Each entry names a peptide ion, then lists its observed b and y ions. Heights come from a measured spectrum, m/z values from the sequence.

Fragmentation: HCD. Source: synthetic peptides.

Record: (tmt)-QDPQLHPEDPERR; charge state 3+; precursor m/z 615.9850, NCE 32
1) Mz:175.119; relInt:43; id:y1
2) Mz:279.161; relInt:52; id:y4^2
3) Mz:331.220; relInt:10; id:y2
4) Mz:336.675; relInt:5; id:y5^2
5) Mz:449.723; relInt:33; id:y7^2
6) Mz:473.256; relInt:100; id:b2
7) Mz:474.759; relInt:24; id:b6^2
8) Mz:518.252; relInt:14; id:y8^2
9) Mz:557.315; relInt:52; id:y4
10) Mz:645.320; relInt:38; id:b9^2
11) Mz:687.350; relInt:100; id:y11^2
12) Mz:698.367; relInt:19; id:b4
13) Mz:811.451; relInt:38; id:b5
14) Mz:836.418; relInt:29; id:b12^2
15) Mz:898.438; relInt:38; id:y7
16) Mz:948.510; relInt:19; id:b6
17) Mz:1289.632; relInt:14; id:b9

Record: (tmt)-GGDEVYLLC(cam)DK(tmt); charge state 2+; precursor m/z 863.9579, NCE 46
1) Mz:287.192; relInt:10; id:b1
2) Mz:344.213; relInt:7; id:b2
3) Mz:376.276; relInt:31; id:y1
4) Mz:459.240; relInt:100; id:b3
5) Mz:491.303; relInt:5; id:y2
6) Mz:588.283; relInt:92; id:b4
7) Mz:651.333; relInt:7; id:y3
8) Mz:687.351; relInt:40; id:b5
9) Mz:764.417; relInt:3; id:y4
10) Mz:850.414; relInt:22; id:b6
11) Mz:877.501; relInt:1; id:y5
12) Mz:963.498; relInt:4; id:b7

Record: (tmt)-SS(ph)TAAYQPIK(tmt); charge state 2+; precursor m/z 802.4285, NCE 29
1) Mz:317.202; relInt:19; id:b1
2) Mz:376.276; relInt:57; id:y1
3) Mz:484.201; relInt:10; id:b2
4) Mz:489.360; relInt:4; id:y2
5) Mz:585.248; relInt:3; id:b3
6) Mz:586.413; relInt:100; id:y3
7) Mz:656.285; relInt:11; id:b4
8) Mz:714.471; relInt:18; id:y4
9) Mz:727.323; relInt:18; id:b5
10) Mz:877.534; relInt:17; id:y5
11) Mz:890.386; relInt:13; id:b6
12) Mz:948.572; relInt:14; id:y6
13) Mz:1018.444; relInt:19; id:b7
14) Mz:1120.656; relInt:15; id:y8
15) Mz:1228.581; relInt:3; id:b9

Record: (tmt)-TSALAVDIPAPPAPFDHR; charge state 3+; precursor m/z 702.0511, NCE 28
1) Mz:175.119; relInt:1; id:y1
2) Mz:312.178; relInt:22; id:y2
3) Mz:336.167; relInt:1; id:y5^2
4) Mz:420.212; relInt:3; id:y7^2
5) Mz:468.738; relInt:100; id:y8^2
6) Mz:489.287; relInt:2; id:b3
7) Mz:504.257; relInt:2; id:y9^2
8) Mz:552.783; relInt:19; id:y10^2
9) Mz:602.371; relInt:12; id:b4
10) Mz:609.325; relInt:5; id:y11^2
11) Mz:671.326; relInt:4; id:y5
12) Mz:673.408; relInt:22; id:b5
13) Mz:742.363; relInt:2; id:y6
14) Mz:772.477; relInt:7; id:b6
15) Mz:839.416; relInt:11; id:y7
16) Mz:887.504; relInt:65; id:b7
17) Mz:936.469; relInt:33; id:y8
18) Mz:1000.588; relInt:34; id:b8
19) Mz:1007.506; relInt:6; id:y9
20) Mz:1104.558; relInt:33; id:y10
21) Mz:1168.677; relInt:11; id:b10

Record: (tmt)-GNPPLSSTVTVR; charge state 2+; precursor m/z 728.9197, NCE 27
1) Mz:175.119; relInt:36; id:y1
2) Mz:274.187; relInt:2; id:y2
3) Mz:287.192; relInt:17; id:b1
4) Mz:375.235; relInt:4; id:y3
5) Mz:401.235; relInt:100; id:b2
6) Mz:480.280; relInt:2; id:y9^2
7) Mz:498.287; relInt:9; id:b3
8) Mz:528.806; relInt:18; id:y10^2
9) Mz:708.424; relInt:11; id:b5
10) Mz:795.456; relInt:5; id:b6
11) Mz:882.488; relInt:3; id:b7
12) Mz:959.552; relInt:8; id:y9
13) Mz:983.536; relInt:3; id:b8
14) Mz:1056.605; relInt:43; id:y10
15) Mz:1082.604; relInt:5; id:b9
16) Mz:1170.648; relInt:6; id:y11
17) Mz:1183.652; relInt:4; id:b10
18) Mz:1282.720; relInt:6; id:b11

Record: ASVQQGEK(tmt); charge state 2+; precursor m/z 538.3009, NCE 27
1) Mz:159.076; relInt:5; id:b2
2) Mz:258.145; relInt:8; id:b3
3) Mz:376.276; relInt:33; id:y1
4) Mz:386.203; relInt:18; id:b4
5) Mz:409.732; relInt:38; id:y5^2
6) Mz:459.266; relInt:20; id:y6^2
7) Mz:505.318; relInt:18; id:y2
8) Mz:514.262; relInt:10; id:b5
9) Mz:562.340; relInt:100; id:y3
10) Mz:690.398; relInt:69; id:y4
11) Mz:818.457; relInt:26; id:y5